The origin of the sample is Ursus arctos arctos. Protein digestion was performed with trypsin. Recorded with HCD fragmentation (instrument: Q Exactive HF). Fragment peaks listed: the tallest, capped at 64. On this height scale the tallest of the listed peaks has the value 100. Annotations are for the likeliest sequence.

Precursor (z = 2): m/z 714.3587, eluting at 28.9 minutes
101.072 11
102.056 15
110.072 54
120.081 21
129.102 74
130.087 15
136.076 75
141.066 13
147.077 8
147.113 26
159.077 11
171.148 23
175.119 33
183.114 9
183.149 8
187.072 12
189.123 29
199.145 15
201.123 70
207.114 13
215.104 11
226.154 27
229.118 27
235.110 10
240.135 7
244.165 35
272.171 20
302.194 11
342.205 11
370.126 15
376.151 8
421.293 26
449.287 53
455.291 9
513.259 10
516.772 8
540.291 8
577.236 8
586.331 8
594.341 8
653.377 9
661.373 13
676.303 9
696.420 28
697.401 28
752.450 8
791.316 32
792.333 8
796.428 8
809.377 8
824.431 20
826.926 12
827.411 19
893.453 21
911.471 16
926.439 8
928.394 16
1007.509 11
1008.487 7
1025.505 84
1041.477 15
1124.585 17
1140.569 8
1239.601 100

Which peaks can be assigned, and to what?
189.123	y2
199.145	b2
449.287	b4
661.373	b6
824.431	b7
911.471	b8
1025.505	b9
513.259	b9^2+
1124.585	b10
1239.601	b11
893.453	b8-H2O
1007.509	b9-H2O
1008.487	b9-NH3
171.148	a2
421.293	a4
201.123	int(DI-CO)
215.104	int(VD)
229.118	int(DI)
376.151	int(PDY)
110.072	imm H
136.076	imm Y

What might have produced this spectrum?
{"VVLHPDYSNVDIG": "99%"}

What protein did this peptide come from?
Haptoglobin (A0A452S2W8, Ursus americanus), residues 176 to 188 (not unique: other genes encoding it, 1).

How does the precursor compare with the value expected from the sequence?
The theoretical value, m/z 714.3619, yields a relative error of -4.5 ppm.

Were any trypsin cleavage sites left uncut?
No, none.

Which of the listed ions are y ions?
y2.